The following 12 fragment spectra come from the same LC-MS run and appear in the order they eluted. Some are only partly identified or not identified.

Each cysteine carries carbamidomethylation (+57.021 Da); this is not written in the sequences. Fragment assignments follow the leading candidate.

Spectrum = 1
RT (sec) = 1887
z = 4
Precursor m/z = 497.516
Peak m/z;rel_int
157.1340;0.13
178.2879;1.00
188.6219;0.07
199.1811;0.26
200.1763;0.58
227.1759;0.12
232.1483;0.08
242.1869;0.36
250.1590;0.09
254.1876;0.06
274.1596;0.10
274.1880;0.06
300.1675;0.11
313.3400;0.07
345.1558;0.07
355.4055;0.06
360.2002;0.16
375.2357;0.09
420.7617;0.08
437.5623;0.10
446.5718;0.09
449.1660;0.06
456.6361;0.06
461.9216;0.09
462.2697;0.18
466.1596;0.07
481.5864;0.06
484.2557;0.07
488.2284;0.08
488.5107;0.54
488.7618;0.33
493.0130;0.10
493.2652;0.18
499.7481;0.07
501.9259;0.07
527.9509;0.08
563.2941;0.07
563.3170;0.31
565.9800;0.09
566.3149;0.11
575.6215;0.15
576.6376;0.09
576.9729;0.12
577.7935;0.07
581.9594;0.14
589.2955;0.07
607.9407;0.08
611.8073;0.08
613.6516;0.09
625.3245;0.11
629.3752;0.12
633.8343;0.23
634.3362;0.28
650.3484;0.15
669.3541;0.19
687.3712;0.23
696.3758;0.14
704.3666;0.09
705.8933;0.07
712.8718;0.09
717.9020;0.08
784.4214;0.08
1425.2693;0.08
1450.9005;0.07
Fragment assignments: a2 199.1811, b2 227.1759, y2 274.1880, y3 375.2357, b12+++ 446.5718, y4 462.2697, parent-H2O++++ 493.0130, parent-H2O++++ iso1 493.2652, y5 563.3170, y17+++ 625.3245, b11++ 633.8343, b11++ iso1 634.3362, y6 650.3484, b12++ 669.3541, y7-NH3 704.3666, b13++ 712.8718
Candidate sequences:
1. ILILHAD[Dehydrated]HEQNASTSTVR (prob. 0.20)
2. ILILHADHE[Dehydrated]QNASTSTVR (prob. 0.15)
The doubt is over which residue is modified.

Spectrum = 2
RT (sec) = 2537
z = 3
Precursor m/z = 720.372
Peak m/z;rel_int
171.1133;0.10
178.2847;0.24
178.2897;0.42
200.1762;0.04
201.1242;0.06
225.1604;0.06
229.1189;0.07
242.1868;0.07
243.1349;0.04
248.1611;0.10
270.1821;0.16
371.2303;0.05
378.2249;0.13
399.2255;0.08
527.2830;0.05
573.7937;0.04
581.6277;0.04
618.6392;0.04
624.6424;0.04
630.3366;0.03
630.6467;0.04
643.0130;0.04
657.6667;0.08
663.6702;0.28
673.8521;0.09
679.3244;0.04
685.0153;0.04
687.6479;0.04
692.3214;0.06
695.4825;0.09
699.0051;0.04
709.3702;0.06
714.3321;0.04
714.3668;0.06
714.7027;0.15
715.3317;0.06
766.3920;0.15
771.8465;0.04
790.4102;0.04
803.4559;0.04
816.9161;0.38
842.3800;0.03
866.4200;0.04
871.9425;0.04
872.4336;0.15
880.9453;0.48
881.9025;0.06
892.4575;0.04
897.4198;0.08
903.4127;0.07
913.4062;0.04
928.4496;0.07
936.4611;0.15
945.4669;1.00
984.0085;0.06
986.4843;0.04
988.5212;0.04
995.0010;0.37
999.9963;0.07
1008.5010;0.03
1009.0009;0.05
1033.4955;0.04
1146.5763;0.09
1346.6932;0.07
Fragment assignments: no ion series assigned
Candidate sequences: no peptide assigned

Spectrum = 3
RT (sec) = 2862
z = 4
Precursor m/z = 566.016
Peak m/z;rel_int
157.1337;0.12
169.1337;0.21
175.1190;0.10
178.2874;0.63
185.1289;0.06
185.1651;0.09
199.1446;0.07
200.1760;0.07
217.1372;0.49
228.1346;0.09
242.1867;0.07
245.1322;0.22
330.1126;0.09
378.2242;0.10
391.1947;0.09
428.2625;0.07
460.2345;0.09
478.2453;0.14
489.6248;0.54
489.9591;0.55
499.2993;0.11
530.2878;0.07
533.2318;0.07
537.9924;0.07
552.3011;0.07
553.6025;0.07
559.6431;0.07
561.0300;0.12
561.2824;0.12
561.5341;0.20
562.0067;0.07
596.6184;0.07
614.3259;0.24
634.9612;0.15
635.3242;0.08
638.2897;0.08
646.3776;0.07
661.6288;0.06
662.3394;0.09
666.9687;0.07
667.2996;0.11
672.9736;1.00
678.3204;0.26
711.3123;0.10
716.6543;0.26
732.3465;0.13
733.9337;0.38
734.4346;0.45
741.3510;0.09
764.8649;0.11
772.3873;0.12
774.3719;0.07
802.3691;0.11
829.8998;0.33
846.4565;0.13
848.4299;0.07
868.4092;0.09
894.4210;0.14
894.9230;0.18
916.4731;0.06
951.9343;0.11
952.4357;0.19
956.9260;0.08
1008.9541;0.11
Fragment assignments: a2 217.1372, b2 245.1322, y4 552.3011, y14+++ 553.6025, y15+++ 596.6184, y16+++ 634.9612, y17+++ 672.9736, y18+++ 716.6543, y13++ 772.3873, y14++ 829.8998, y15++ 894.4210, y15++ iso1 894.9230, y16++ 951.9343, y16++ iso1 952.4357, y17++ 1008.9541
Candidate sequences:
1. IMNDEN[Deamidated]FQHGGTNIHYLEK (prob. 0.60)
2. IMNDENFQHGGTN[Deamidated]IHYLEK (prob. 0.05)
The doubt is over which residue is modified.

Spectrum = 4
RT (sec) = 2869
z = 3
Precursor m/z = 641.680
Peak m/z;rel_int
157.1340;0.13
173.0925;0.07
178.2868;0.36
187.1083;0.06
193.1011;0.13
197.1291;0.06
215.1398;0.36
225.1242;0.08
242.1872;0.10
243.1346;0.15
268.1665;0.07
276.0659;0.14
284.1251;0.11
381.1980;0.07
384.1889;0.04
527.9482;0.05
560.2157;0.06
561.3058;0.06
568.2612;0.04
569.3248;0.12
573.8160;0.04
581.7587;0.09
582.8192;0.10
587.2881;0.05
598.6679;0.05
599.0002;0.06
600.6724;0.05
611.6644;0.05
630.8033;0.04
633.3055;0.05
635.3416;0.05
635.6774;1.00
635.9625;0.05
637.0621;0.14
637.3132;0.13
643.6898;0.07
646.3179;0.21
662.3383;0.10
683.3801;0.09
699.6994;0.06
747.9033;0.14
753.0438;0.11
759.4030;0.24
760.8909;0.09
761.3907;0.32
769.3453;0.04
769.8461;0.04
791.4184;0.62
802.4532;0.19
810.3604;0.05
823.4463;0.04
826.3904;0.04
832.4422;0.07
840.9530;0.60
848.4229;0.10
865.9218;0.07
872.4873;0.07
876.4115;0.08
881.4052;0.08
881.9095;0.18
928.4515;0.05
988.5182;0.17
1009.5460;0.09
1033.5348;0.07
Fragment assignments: no ion series assigned
Candidate sequences: none found

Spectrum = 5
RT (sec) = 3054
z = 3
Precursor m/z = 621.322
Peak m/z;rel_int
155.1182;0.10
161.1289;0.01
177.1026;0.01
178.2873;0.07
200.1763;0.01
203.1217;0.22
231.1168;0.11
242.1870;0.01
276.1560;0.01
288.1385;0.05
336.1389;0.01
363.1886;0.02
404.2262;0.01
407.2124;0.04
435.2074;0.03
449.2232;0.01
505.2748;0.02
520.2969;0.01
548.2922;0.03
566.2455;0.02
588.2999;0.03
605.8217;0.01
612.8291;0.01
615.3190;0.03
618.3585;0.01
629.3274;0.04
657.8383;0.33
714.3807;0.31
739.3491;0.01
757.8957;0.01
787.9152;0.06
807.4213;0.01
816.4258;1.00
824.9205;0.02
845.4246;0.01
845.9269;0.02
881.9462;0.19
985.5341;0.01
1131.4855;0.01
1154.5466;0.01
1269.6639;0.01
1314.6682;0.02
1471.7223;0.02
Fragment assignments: no ion series assigned
Candidate sequences: no reliable match

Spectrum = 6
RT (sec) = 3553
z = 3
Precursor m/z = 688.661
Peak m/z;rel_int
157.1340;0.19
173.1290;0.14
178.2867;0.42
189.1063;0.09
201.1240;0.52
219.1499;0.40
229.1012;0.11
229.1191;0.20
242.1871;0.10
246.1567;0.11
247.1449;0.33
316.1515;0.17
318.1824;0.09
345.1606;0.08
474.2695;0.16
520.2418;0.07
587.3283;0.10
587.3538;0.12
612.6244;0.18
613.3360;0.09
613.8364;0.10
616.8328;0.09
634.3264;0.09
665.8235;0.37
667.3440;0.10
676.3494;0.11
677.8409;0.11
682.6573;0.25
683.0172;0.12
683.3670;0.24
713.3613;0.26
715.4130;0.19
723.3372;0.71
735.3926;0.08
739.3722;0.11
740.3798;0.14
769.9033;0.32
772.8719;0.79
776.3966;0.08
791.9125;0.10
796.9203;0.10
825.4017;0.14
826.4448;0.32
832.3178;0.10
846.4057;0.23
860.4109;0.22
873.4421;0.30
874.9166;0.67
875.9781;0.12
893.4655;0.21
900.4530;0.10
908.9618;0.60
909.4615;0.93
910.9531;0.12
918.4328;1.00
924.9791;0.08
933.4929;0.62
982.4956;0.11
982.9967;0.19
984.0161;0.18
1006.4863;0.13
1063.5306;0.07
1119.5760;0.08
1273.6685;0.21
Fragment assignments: a2 201.1240, b2 229.1191, b3 316.1515, b5 520.2418, y17+++ 612.6244, y12++ 665.8235, parent-H2O+++ 682.6573, y13++ 723.3372, y14++ 772.8719, y15++ 846.4057, y16++ 874.9166, y17++ 918.4328
Candidate sequences:
1. DLSGFVDGTE[Methyl]NPAGEETRR (prob. 0.10)
2. DLSGFVDGTENPAGE[Methyl]ETRR (prob. 0.10)
3. DLSGFVDGTENPAGEE[Methyl]TRR (prob. 0.10)
4. DLSGFVDGTENPAGEETR[Methyl]R (prob. 0.05)
The doubt is over which residue is modified.

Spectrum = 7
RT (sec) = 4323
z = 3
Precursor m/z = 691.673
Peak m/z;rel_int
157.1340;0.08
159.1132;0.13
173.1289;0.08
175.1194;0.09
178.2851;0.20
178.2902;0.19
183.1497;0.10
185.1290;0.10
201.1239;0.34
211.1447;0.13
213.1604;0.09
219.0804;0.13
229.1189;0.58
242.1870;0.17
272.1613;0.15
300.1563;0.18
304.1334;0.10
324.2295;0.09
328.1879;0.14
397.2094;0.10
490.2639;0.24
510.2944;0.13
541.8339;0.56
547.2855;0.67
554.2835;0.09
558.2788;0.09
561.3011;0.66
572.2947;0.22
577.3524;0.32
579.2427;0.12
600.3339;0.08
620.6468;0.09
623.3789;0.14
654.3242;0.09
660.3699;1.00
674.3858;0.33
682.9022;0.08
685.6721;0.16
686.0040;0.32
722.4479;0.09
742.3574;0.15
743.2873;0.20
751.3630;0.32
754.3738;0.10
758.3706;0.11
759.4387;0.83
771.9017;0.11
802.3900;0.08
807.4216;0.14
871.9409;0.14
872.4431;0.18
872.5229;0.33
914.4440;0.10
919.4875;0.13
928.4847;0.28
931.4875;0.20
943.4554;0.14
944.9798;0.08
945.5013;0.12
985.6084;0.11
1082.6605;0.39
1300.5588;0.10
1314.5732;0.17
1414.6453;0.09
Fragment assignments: y1 175.1194, a2 201.1239, internal-VI 213.1604, b2 229.1189, b3 328.1879, y4 490.2639, y5 547.2855, b5-H2O 554.2835, b5 572.2947, y6 660.3699, parent-H2O+++ 685.6721, parent-NH3+++ 686.0040, y14-H2O++ 742.3574, y14++ 751.3630, y7 759.4387, y9 931.4875, b12 1314.5732
Candidate sequences:
1. VEVE[Methyl]TPEENTGDVIGDLSR (prob. 0.75)

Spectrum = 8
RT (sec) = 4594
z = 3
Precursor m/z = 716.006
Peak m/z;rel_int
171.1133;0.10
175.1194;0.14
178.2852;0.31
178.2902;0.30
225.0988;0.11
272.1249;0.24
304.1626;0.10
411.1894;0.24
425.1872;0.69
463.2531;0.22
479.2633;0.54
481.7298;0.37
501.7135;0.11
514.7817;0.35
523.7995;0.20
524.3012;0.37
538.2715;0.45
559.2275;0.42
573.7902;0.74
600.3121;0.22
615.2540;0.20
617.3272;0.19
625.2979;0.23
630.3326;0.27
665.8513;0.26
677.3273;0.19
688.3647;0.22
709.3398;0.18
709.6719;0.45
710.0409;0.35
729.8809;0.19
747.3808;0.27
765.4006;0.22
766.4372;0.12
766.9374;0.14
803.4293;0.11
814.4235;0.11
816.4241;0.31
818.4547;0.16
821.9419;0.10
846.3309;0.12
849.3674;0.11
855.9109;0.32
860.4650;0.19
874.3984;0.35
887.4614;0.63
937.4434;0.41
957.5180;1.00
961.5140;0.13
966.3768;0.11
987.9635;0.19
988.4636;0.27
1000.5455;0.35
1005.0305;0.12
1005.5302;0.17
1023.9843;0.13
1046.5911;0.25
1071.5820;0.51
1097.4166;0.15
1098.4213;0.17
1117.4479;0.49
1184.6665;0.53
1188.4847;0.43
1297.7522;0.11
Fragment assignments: y4 463.2531, y8++ 479.2633, y9++ 514.7817, y5 600.3121, y6 747.3808, y13++ 765.4006, y7 860.4650, y8 957.5180
Candidate sequences:
1. GVYHCLICDAPLFHSQTK (prob. 0.85)
Elemental formula: C95H144N26O27S2
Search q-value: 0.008
Protein: Peptide methionine sulfoxide reductase MsrB (msrB, P0A748)
Species: Escherichia coli

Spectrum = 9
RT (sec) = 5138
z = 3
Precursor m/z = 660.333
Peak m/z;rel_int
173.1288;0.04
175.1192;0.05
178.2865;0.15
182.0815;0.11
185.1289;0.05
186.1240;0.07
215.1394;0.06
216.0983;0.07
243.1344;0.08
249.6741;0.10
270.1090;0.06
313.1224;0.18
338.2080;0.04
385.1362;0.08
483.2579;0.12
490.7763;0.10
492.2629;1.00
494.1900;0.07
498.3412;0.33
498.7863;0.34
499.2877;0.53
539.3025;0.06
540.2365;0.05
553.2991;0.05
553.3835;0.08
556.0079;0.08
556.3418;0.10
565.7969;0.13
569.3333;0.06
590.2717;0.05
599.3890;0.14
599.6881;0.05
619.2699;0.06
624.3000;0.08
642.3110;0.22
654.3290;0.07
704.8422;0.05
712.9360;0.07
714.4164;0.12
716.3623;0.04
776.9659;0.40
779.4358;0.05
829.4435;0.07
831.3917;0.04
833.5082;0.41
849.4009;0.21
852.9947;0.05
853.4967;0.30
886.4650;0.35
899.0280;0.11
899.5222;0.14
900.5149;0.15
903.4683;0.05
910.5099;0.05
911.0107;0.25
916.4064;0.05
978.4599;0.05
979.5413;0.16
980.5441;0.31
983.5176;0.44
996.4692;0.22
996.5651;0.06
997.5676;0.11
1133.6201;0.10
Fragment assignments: a2 215.1394, internal-SQ 216.0983, b2 243.1344, y4++ 249.6741, internal-PGD 270.1090, b3-H2O 338.2080, internal-PGDD 385.1362, y9-H2O++ 483.2579, y9++ 492.2629, internal-SQYD 494.1900, y4 498.3412, b5-H2O 553.2991, y10++ 565.7969, y5 599.3890, parent-H2O+++ 654.3290, y12++ 704.8422, y6 714.4164, b6-H2O 716.3623, y7 829.4435, b7-H2O 831.3917, b7 849.4009, y8 886.4650, b8-H2O 978.4599, y9 983.5176, b8 996.4692
Candidate sequences:
1. ELLSQYDFPGDDTPIVR[Methyl] (prob. 0.50)

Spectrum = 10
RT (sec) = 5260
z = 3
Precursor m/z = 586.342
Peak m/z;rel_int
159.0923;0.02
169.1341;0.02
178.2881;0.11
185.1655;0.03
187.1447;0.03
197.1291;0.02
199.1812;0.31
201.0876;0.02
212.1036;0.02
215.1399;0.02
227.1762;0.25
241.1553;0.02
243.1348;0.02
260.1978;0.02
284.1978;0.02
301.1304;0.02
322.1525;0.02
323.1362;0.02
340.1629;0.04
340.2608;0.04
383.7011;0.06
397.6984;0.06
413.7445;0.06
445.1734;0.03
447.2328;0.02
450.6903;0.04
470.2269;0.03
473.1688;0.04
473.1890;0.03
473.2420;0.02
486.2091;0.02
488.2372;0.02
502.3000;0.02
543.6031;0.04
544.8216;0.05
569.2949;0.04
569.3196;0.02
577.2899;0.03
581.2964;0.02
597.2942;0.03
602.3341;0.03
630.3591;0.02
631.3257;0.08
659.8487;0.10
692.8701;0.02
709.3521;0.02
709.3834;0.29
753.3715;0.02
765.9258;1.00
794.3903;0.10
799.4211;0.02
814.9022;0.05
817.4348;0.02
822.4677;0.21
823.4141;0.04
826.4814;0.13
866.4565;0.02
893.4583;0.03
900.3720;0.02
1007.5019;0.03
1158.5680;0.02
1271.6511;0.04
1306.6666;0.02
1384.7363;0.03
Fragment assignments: y3++ 187.1447, internal-LT-H2O 197.1291, a2 199.1812, internal-LT 215.1399, b2 227.1762, y2 260.1978, b3 340.2608, y9++ 544.8216, y10++ 602.3341, y11++ 659.8487, b12++ 692.8701, y12++ 709.3834, y13++ 765.9258, y14++ 822.4677, b12 1384.7363
Candidate sequences:
1. ILLVDDDRE[Methyl]LTSLLK (prob. 0.45)
2. ILLVDDDR[Methyl]ELTSLLK (prob. 0.25)
3. ILLVDDD[Methyl]RELTSLLK (prob. 0.20)
The doubt is over which residue is modified.
Protein: Transcriptional regulatory protein CpxR (cpxR, P0AE89)
Species: Escherichia coli

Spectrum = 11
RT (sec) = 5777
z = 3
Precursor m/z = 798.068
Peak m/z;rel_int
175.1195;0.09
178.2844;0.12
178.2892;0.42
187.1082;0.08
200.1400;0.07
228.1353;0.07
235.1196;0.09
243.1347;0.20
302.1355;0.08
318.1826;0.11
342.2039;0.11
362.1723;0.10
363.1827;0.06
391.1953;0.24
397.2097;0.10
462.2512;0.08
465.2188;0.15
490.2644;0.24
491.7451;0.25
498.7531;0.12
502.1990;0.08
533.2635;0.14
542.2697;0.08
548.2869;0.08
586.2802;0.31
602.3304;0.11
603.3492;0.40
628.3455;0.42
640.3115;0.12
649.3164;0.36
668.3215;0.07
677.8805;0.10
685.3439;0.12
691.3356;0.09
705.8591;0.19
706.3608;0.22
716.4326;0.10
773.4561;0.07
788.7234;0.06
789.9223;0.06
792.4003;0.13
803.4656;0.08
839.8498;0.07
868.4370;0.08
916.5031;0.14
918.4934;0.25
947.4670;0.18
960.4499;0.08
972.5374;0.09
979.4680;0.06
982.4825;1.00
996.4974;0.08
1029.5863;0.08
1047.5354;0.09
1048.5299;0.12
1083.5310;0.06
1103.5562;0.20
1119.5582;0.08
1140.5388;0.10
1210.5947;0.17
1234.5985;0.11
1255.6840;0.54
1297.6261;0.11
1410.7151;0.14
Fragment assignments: internal-SVD 302.1355, internal-PLAD 397.2097, y8++ 491.7451, b9++ 498.7531, b10-H2O++ 533.2635, b10++ 542.2697, y9++ 548.2869, y4 586.2802, b12-H2O++ 640.3115, b12++ 649.3164, b6 668.3215, b13++ 705.8591, b13++ iso1 706.3608, b8 868.4370, b9-NH3 979.4680, y8 982.4825, b9 996.4974, b10 1083.5310, y10 1210.5947, b12 1297.6261, b13 1410.7151
Candidate sequences:
1. QMGHTLSLQSVDIPLADPHFW (prob. 0.90)
Elemental formula: C109H162N28O31S
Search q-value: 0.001
Protein: Glucarate dehydratase (gudD, P0AES3)
Species: Escherichia coli

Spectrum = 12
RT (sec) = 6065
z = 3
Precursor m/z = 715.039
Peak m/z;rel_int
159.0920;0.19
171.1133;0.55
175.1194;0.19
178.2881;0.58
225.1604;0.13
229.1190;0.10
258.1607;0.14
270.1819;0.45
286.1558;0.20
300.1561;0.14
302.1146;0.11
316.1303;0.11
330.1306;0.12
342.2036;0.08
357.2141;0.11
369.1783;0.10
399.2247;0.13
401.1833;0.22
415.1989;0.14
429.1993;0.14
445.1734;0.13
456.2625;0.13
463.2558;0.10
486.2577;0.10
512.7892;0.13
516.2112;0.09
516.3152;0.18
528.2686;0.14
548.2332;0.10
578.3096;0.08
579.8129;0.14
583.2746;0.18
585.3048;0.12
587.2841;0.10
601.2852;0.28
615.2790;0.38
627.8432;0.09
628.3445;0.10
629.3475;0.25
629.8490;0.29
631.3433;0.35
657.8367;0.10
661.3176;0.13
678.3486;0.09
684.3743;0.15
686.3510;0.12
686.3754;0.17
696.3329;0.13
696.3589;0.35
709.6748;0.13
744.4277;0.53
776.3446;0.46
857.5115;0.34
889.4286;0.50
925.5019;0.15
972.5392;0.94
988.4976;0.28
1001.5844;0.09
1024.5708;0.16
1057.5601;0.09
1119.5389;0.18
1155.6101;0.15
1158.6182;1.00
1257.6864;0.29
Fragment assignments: y1 175.1194, internal-VVE[Methyl] 342.2036, y3-H2O 415.1989, y4 548.2332, y5 661.3176, y6 776.3446, y7 889.4286, b9 925.5019, y8 988.4976, b10 1024.5708, y9 1119.5389, b11 1155.6101
Candidate sequences:
1. VVNVGDVVE[Methyl]VMVLDIDEER (prob. 0.25)
2. VVNVGD[Methyl]VVEVMVLDIDEER (prob. 0.10)
The doubt is over which residue is modified.

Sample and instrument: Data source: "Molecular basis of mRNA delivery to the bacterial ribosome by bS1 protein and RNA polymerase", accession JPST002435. Derived from Escherichia coli. Whole-cell cross-linking of E. coli, RpoB pull-down, digestion, peptide size-exclusion chromatography fractionation; LC-MS/MS on Orbitrap Fusion Lumos. The proteins had been digested by trypsin. Recorded with HCD fragmentation (instrument: Orbitrap Fusion Lumos).